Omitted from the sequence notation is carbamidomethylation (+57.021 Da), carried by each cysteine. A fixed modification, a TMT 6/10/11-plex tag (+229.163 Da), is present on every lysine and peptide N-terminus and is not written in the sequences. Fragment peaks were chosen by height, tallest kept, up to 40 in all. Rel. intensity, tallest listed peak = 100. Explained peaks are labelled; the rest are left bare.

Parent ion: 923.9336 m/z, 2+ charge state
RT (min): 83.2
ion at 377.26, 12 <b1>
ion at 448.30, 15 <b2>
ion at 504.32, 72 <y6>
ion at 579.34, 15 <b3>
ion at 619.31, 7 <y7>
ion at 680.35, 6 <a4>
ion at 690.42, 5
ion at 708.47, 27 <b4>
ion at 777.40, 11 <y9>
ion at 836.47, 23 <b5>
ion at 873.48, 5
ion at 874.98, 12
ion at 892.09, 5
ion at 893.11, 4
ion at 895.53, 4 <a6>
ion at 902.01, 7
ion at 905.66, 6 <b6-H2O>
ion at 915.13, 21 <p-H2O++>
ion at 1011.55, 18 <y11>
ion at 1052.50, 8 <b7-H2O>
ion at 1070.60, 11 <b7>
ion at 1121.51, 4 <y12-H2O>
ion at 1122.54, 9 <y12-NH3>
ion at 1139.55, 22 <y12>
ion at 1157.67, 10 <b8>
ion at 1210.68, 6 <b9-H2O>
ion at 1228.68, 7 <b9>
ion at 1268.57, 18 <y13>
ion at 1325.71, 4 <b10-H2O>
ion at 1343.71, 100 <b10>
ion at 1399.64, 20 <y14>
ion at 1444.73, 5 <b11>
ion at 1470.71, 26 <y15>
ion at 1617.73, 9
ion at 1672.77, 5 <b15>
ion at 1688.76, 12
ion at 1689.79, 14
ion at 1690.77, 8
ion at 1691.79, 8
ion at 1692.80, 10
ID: FAMEQSFSADTGGGGR
Estimated confidence: near certain, 99%
PTMs: only the fixed ones
Elemental formula: C75[13C]4H120N21[15N]O27S
Calculated mass: 1845.8519 Da
Mass error: +0.4 ppm
Explained intensity: 83%
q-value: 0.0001
From protein: E3 ubiquitin-protein ligase UBR4 (UBR4, Q5T4S7)
Protein positions: 4968-4983
Protein's organism: Homo sapiens
Neutral mass: 1845.853 Da

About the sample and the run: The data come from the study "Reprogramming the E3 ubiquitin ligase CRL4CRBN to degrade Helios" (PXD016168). The sample derives from Homo sapiens. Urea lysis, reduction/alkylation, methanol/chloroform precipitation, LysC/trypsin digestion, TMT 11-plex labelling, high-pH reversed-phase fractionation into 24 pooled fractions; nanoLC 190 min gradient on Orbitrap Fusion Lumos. Conditions of this sample: run type: fraction series; strain: Jurkat; material: cells; health: T-cell acute lymphoblastic leukemia cell line; time: 4 hours; tmt channels: vehicle (DMSO) x3, ALV1 1 µM, ALV2 1 µM; fraction: 8. The enzyme used for digestion was trypsin. How were the spectra acquired? On Orbitrap Fusion Lumos, using CID. Low-resolution MS/MS; allow 0.5 m/z on fragment masses.